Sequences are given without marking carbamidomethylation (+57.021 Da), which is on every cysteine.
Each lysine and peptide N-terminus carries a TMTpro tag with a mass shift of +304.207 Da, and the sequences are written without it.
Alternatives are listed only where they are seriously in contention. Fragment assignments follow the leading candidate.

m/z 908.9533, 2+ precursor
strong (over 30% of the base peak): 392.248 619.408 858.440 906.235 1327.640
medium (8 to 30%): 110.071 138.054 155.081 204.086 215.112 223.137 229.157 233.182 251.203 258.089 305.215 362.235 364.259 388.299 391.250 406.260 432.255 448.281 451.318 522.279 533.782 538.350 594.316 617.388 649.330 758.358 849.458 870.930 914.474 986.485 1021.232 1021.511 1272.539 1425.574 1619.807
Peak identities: 305.215 -> whole tag; 392.248 -> b1; 451.318 -> y1; 619.408 -> y3; 649.330 -> b3; 849.458 -> y5; 1021.511 -> y7
Putative IDs:
- SPCFGDDDPAK, probability 99%
Chemical formula: C66[13C]14H123N15[15N]4O26S
Calculated monoisotopic mass: 1815.8958 Da
Precursor error: -2.1 ppm
Share of listed intensity explained: 29%
Bonds covered: 6 of 10
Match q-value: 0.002
From protein: Secernin-1 (SCRN1, Q12765)

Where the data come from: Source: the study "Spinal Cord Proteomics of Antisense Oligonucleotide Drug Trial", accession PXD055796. Biological source: Homo sapiens. The protease used was trypsin. Which instrument and fragmentation? Orbitrap Astral and HCD.